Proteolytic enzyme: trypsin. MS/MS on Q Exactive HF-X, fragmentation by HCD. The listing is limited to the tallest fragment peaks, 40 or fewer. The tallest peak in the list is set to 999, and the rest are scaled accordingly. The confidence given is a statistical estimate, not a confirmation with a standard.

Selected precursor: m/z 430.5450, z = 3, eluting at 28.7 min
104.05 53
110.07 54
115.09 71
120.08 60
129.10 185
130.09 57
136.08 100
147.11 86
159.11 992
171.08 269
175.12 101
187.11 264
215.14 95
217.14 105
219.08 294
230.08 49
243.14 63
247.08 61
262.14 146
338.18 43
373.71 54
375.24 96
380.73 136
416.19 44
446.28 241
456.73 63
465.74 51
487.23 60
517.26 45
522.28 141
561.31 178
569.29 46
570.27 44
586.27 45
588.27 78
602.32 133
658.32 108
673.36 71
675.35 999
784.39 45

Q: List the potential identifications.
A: DMIEQAPKDDK
Reliability: 99%

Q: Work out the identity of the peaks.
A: {"imm. M": 104.05, "y1-H2O": 129.10, "y1-NH3": 130.09, "y1": 147.11, "a2": 219.08, "b2": 247.08, "y2": 262.14, "y8-H2O++": 456.73, "y8++": 465.74, "y9++": 522.28, "y5": 602.32, "y6": 673.36, "y7-NH3": 784.39}
Probable co-eluting peptide: SVNDALSR, charge 2, m/z 431.23; its peaks: y1 175.12, b2 187.11, y3 375.24, y4 446.28, y5 561.31, y6 675.35